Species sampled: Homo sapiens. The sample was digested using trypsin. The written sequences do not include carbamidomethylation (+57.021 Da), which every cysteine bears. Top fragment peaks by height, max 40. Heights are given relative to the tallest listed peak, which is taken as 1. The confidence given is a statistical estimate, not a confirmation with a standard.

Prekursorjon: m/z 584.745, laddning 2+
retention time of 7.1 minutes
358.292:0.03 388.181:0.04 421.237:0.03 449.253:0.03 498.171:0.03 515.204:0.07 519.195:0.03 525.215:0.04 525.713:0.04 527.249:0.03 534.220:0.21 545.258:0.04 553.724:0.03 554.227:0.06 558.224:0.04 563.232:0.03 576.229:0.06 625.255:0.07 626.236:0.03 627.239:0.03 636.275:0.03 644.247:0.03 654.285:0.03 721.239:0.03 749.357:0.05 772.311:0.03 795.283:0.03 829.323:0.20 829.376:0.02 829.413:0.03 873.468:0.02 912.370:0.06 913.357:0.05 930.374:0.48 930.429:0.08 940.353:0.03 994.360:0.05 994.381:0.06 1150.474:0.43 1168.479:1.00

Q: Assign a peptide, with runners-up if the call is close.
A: THTGEQPY(ph)R (confident, 99%)

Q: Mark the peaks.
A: 498.171 (y3-NH3), 515.204 (y3), 525.215 (y8-H2O(2+)), 525.713 (y8-NH3(2+)), 534.220 (y8(2+)), 576.229 (prec-NH3(2+)), 626.236 (y4-NH3), 636.275 (b6-H2O), 654.285 (b6), 772.311 (y5), 829.323 (y6), 912.370 (y7-H2O), 913.357 (y7-NH3), 930.374 (y7), 994.360 (b8), 1168.479 (prec)

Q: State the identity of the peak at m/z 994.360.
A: The peak at m/z 994.360 comes from b8, that is, the first 8 residues (THTGEQPY), charge 1+.